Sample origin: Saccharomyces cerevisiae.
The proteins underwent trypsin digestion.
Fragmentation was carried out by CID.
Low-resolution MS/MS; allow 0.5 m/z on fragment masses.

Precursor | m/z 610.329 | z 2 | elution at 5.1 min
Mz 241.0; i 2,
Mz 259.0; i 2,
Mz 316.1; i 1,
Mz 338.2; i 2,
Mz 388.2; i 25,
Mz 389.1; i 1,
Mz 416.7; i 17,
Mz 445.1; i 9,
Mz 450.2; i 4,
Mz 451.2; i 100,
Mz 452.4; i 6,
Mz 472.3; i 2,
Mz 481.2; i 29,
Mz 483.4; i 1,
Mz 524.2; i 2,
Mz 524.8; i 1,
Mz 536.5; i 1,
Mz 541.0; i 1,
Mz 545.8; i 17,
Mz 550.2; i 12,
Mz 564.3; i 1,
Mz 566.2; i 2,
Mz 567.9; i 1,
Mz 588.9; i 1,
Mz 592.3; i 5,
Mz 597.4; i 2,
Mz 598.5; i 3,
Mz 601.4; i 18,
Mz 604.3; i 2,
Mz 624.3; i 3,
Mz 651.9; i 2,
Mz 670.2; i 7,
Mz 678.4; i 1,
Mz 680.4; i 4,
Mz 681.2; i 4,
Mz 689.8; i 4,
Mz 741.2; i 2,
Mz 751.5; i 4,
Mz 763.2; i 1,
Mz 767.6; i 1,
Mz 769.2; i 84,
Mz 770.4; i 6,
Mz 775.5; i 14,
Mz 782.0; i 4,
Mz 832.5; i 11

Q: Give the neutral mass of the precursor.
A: Neutral mass: 1218.643 Da; formula: (m/z − 1.00728) × 2.

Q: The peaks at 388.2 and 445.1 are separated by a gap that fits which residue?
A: That is a gap of 56.9, so it matches glycine (G) (residue mass 57.0).

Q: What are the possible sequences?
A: [Acetyl]-SEEGPQVK[iTRAQ8plex]
Certainty: very high
Other candidates: none in contention

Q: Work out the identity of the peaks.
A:
| m/z | ion |
|---|---|
| 451.2 | y1 |
| 769.2 | b7 |
| 481.2 | y6++ |
| 388.2 | b3 |
| 601.4 | p-H2O++ |
| 545.8 | y7++ |
| 416.7 | y5++ |
| 775.5 | y4 |
| 550.2 | y2 |
| 832.5 | y5 |
| 445.1 | b4 |
| 670.2 | b6 |
| 452.4 | y1 isotope |
| 770.4 | b7 isotope |
| 472.3 | y6-H2O++ |
| 259.0 | b2 |
| 524.2 | b5-H2O |
| 389.1 | b3 isotope |
| 678.4 | y3 |